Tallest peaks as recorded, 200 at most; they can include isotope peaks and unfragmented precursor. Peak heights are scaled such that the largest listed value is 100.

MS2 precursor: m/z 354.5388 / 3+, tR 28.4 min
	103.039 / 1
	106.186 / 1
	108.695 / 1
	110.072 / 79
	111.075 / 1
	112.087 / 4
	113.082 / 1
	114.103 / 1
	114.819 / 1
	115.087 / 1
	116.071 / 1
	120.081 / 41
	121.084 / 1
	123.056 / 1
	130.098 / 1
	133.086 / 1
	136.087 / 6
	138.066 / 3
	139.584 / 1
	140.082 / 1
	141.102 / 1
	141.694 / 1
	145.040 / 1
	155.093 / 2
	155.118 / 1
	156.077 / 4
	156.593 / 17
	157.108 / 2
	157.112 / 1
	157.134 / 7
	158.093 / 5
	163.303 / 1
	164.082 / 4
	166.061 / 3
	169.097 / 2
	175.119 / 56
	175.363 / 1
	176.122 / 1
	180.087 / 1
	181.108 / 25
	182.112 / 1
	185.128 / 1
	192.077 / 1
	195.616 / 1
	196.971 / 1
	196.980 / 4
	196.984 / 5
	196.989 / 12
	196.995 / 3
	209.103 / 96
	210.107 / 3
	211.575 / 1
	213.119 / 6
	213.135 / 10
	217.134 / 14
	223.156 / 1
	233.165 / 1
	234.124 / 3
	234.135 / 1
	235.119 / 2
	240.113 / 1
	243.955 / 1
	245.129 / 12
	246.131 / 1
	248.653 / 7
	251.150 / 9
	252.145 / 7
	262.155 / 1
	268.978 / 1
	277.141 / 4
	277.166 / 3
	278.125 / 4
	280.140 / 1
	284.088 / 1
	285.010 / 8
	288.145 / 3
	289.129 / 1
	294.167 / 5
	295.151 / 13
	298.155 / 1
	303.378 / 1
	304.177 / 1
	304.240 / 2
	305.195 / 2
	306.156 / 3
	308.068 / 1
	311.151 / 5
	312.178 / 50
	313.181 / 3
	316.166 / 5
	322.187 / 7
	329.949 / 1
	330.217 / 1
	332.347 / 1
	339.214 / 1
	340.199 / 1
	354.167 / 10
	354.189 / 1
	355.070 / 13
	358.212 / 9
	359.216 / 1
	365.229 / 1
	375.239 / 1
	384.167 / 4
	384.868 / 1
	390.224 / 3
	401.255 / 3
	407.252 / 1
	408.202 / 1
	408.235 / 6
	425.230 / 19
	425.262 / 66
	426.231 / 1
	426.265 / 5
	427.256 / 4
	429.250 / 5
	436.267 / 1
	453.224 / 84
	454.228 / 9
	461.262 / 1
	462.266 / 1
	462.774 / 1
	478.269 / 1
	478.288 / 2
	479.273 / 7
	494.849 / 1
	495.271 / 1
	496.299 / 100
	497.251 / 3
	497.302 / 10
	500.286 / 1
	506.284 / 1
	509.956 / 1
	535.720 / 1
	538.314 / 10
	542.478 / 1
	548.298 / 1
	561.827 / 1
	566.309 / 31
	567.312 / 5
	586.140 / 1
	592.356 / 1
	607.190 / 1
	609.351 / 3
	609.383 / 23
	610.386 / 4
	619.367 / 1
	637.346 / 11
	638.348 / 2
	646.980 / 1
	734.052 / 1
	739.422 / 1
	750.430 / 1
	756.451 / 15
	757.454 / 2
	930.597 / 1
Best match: HAPFLALHR (0.99)
Elemental formula: C50H76N16O10
Theoretical neutral mass: 1060.5930 Da
Share of listed intensity explained: 84%
Protein's organism: Homo sapiens
Fragment ions: 110.072: imm. H; 111.075: imm. H isotope; 112.087: imm. R-NH3; 120.081: imm. F; 121.084: imm. F isotope; 141.102: internal-AP-CO; 156.593: y2^2; 157.108: y1-H2O; 157.134: internal-LA-CO; 158.093: y1-NH3; 169.097: internal-AP; 175.119: y1; 176.122: y1 isotope; 181.108: a2; 182.112: a2 isotope; 185.128: internal-LA; 209.103: b2; 210.107: b2 isotope; 213.135: y3^2; 217.134: internal-PF-CO; 223.156: internal-LH-CO; 245.129: internal-PF; 246.131: internal-PF isotope; 248.653: y4^2; 251.150: internal-LH; 288.145: b3-H2O; 294.167: y2-H2O; 295.151: y2-NH3; 305.195: y5^2; 306.156: b3; 312.178: y2; 313.181: y2 isotope; 316.166: internal-APF; 322.187: internal-ALH; 358.212: internal-PFL; 359.216: internal-PFL isotope; 407.252: y3-H2O; 408.235: y3-NH3; 425.230: a4; 425.262: y3; 426.231: a4 isotope; 426.265: y3 isotope; 427.256: y7^2; 429.250: internal-APFL; 453.224: b4; 454.228: b4 isotope; 462.774: y8^2; 478.288: y4-H2O; 479.273: y4-NH3; 496.299: y4; 497.302: y4 isotope; 538.314: a5; 548.298: b5-H2O; 566.309: b5; 567.312: b5 isotope; 592.356: y5-NH3; 609.351: a6; 609.383: y5; 610.386: y5 isotope; 637.346: b6; 638.348: b6 isotope; 739.422: y6-NH3; 750.430: b7; 756.451: y6; 757.454: y6 isotope

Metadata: The sample analysed here came from Homo sapiens. The proteins had been digested by trypsin. The data were collected using HCD fragmentation.